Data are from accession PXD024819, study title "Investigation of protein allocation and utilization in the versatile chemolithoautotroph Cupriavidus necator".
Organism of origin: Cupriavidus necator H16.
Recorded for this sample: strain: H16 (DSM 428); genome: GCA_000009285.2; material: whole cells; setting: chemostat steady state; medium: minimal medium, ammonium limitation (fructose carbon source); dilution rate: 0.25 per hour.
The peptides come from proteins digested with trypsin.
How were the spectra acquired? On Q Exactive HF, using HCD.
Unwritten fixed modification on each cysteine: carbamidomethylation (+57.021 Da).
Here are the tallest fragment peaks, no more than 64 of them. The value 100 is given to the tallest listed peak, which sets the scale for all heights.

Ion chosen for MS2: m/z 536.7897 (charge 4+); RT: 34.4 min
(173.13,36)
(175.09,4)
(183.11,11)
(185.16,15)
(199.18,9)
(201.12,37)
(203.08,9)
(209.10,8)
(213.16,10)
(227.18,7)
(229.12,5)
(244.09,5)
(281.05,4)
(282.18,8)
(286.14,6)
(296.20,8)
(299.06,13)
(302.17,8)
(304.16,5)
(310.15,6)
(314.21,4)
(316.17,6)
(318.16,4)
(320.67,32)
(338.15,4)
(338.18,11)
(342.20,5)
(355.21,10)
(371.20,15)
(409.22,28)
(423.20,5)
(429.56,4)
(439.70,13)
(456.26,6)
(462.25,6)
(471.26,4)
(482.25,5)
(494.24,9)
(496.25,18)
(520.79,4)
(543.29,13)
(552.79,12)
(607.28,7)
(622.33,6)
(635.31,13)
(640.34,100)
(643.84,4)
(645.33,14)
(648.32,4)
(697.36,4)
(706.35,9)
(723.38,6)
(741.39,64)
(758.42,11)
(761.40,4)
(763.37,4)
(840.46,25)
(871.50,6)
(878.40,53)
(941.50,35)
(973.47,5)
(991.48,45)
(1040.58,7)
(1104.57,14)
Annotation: y_3 +HAK (355.21); y_4 +T (456.26); y_5 +S (543.29); y_6 +P (640.34); y_6^2+ (320.67); y_7 +T (741.39); y_7^2+ (371.20); y_8 +V (840.46); y_9 +T (941.50); y_9^2+ (471.26); y_10 +V (1040.58); y_10^2+ (520.79); b_2 +VT (201.12); b_3 +H (338.18); b_4 +A (409.22); b_6 +PE (635.31); b_6^2+ (318.16); b_7 +A (706.35); b_8 +G (763.37); b_9 +D (878.40); b_9^2+ (439.70); b_10 +L (991.48); b_10^2+ (496.25); b_11 +L (1104.57); b_11^2+ (552.79); y_6-18 (622.33); y_7-18 (723.38); y_9-18^2+ (462.25); b_2-18 (183.11); b_10-18 (973.47); b_13-18^2+ (643.84); a_2 (173.13); internal-LV-28 (185.16); internal-LL-28 (199.18); internal-HA (209.10); internal-LV (213.16); internal-LL (227.18); internal-DL (229.12); internal-AGD (244.09); internal-GDL (286.14); internal-LVT-18 (296.20); internal-TVT (302.17); internal-THA (310.15); internal-LVT (314.21); internal-DLL (342.20); internal-PSTH (423.20); internal-PSTHA (494.24)
Sequence: VTHAPEAGDLLVTVTPSTHAK 99%
PTMs: none; Formula: C94H154N26O31; Calculated mass: 2143.1273 Da; Intensity explained: 87%; Cleavages seen: 16 of 20; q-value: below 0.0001; Organism: Cupriavidus necator; Order not fixed by the main ion series: V1-T2, P5-E6, H19-K21